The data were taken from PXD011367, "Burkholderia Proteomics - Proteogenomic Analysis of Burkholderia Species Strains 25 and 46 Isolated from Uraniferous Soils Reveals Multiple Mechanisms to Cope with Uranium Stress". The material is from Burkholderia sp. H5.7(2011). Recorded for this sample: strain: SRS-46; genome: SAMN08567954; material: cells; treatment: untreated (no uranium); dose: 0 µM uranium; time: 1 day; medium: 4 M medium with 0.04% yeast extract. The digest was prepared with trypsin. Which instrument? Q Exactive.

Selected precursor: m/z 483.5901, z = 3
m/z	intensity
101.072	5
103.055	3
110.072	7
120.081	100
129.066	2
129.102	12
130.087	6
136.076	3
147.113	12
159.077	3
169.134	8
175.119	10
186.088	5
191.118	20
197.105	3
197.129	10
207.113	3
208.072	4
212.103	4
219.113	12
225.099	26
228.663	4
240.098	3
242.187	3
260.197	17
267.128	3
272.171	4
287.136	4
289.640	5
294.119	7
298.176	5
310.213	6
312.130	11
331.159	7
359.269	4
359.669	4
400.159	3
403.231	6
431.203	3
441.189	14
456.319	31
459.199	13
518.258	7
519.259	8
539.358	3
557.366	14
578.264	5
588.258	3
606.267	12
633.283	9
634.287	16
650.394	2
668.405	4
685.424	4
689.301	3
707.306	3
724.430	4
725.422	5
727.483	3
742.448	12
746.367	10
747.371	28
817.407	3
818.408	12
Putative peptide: SHSFFTGQTPVLK
ID confidence: firm
Modifications: none
Calculated monoisotopic mass: 1447.7460 Da
Intensity explained: 65%
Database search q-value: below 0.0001
Fragment assignments:
101.07  imm. Q
110.07  imm. H
120.08  imm. F
129.10  y1-H2O+
130.09  y1-NH3+
147.11  y1+
159.08  int. TG
169.13  int. PV-CO
186.09  int. GQ
197.11  a2+
197.13  int. PV
225.10  b2+
228.66  y4++
242.19  y2-H2O+
260.20  y2+
287.14  int. TGQ
294.12  b3-H2O+
298.18  int. TPV
310.21  int. PVL
312.13  b3+
359.27  y3+
431.20  a4+
441.19  b4-H2O+
456.32  y4+
459.20  b4+
539.36  y5-H2O+
557.37  y5+
588.26  b5-H2O+
606.27  b5+
668.41  y6-NH3+
685.42  y6+
689.30  b6-H2O+
724.43  y7-H2O+
725.42  y7-NH3+
742.45  y7+